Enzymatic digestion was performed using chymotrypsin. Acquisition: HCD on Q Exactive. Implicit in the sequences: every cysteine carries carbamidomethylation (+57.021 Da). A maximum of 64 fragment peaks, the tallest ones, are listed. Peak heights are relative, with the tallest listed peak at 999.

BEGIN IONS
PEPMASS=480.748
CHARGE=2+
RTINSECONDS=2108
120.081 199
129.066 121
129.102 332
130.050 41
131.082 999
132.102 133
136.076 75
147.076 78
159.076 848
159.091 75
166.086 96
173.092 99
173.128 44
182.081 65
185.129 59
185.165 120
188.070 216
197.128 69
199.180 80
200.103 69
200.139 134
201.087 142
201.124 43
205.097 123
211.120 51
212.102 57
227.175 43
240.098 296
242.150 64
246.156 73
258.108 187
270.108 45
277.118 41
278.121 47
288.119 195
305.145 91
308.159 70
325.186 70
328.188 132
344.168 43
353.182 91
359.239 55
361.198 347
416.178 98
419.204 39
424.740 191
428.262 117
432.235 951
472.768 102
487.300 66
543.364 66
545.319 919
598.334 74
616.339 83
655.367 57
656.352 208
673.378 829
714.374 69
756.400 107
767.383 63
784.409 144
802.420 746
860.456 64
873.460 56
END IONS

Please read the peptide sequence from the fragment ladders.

Since the precursor at m/z 480.748 has charge 2+, its neutral mass is 959.481 Da.

We read the y series from the C-terminus, starting from water plus a proton (19.018):
y1 205.097: +186.079 = W
y2 361.198: +156.101 = R
y3 432.235: +71.037 = A
y4 545.319: +113.084 = L/I
y5 673.378: +128.059 = Q
y6 802.420: +129.042 = E
y7 873.460: +71.040 = A
How far from the last y ion to MH+? 87.03 = S

b series | from N-terminus | start H+ (1.007):
b2 159.076: +158.069 = maybe A + S, or G + T; order not shown
b3 288.119: +129.043 = E
b4 416.178: +128.059 = Q
b ion 756.400: +340.222 = a gap (residues unknown)
MH+ less water exceeds the last b ion by 186.08, corresponding to W

The peptide comes out as SAEQIARW, calculated mass 959.482 Da. Caveat: nothing in these steps tells L from I.

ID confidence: 99%
Interpreted peaks: 205.097 is y1 +W; 361.198 is y2 +R; 432.235 is y3 +A; 545.319 is y4 +I; 673.378 is y5 +Q; 802.420 is y6 +E; 873.460 is y7 +A; 159.076 is b2 +SA; 288.119 is b3 +E; 416.178 is b4 +Q; 756.400 is b7 +IAR; 344.168 is y2-NH3; 656.352 is y5-NH3; 784.409 is y6-H2O; 270.108 is b3-H2O; 131.082 is a2; 173.092 is AE-CO internal; 185.129 is IA internal; 201.087 is AE internal; 240.098 is EQ-H2O internal; 242.150 is QI internal; 258.108 is EQ internal; 159.091 is imm(W)